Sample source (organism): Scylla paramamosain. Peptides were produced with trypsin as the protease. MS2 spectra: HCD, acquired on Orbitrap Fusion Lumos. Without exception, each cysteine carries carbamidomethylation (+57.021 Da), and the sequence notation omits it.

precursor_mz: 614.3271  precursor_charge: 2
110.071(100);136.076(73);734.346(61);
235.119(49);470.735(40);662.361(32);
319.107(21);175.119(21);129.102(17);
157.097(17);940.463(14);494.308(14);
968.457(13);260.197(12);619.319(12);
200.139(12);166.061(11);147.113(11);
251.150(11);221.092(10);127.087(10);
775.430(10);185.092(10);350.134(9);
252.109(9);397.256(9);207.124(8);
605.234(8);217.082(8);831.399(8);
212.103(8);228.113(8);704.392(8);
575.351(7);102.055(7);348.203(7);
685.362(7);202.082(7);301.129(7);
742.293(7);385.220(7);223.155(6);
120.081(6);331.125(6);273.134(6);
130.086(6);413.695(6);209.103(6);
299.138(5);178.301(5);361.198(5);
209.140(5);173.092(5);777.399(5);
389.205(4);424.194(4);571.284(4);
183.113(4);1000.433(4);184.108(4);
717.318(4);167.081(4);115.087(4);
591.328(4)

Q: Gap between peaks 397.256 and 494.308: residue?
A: The separation is 97.052, consistent with proline (P) at residue mass 97.053.

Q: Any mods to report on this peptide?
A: No, there is none to report.

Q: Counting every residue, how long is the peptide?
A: Its length is 10 residues.

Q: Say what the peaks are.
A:
  147.113 y1 +K
  260.197 y2 +L
  397.256 y3 +H
  494.308 y4 +P
  221.092 b2 +YG
  350.134 b3 +E
  619.319 b5 +IR
  734.346 b6 +D
  831.399 b7 +P
  968.457 b8 +H
  129.102 y1-18
  130.086 y1-17
  591.328 y5-18
  717.318 b6-17
  940.463 a8
  207.124 int. PH-28
  223.155 int. HL-28
  235.119 int. PH
  251.150 int. HL
  348.203 int. PHL
  385.220 int. IRD
  102.055 Imm-E
  110.071 Imm-H
  136.076 Imm-Y

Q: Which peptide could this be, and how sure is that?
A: YGEIRDPHLK
Est. probability: 0.99

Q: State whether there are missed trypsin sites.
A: The number of missed sites is 1: after R5.

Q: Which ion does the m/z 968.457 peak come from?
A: m/z 968.457 is labelled b8, which refers to the first 8 residues (YGEIRDPH), charge 1+.

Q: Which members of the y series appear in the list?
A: y1, y2, y3 and y4.